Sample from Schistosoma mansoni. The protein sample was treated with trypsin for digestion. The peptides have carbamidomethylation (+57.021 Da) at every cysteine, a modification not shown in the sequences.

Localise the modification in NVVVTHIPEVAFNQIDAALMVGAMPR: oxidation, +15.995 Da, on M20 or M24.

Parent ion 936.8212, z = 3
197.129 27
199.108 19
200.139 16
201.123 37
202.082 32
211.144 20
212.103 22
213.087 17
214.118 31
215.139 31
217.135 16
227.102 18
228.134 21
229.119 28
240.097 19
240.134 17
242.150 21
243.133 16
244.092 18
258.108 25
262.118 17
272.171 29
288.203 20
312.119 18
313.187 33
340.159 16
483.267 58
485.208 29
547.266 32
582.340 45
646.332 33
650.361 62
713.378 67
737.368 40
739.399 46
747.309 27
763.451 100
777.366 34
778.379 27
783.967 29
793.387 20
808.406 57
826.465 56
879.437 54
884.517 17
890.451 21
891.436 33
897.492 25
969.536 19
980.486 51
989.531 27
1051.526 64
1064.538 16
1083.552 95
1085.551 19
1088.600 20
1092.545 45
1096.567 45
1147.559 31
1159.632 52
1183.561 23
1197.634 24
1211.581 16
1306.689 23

The modification resides on M24; written in full, NVVVTHIPEVAFNQIDAALMVGAM[Oxidation]PR. The observation of y5 at 547.266 and y6 at 646.332 is consistent with M24 and inconsistent with M20.

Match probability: 99%
Identified fragments:
y2 272.171
y5 547.266
y6 646.332
y7 777.366
y8 890.451
y11 1147.559
b2 214.118
b3 313.187
b6 650.361
b7 763.451
b9 989.531
b10 1088.600
b11 1159.632
y5-CH4SO 483.267
y7-CH4SO 713.378
y9-CH4SO 897.492
y11-CH4SO 1083.552
int. VGA 228.134
int. DAA 258.108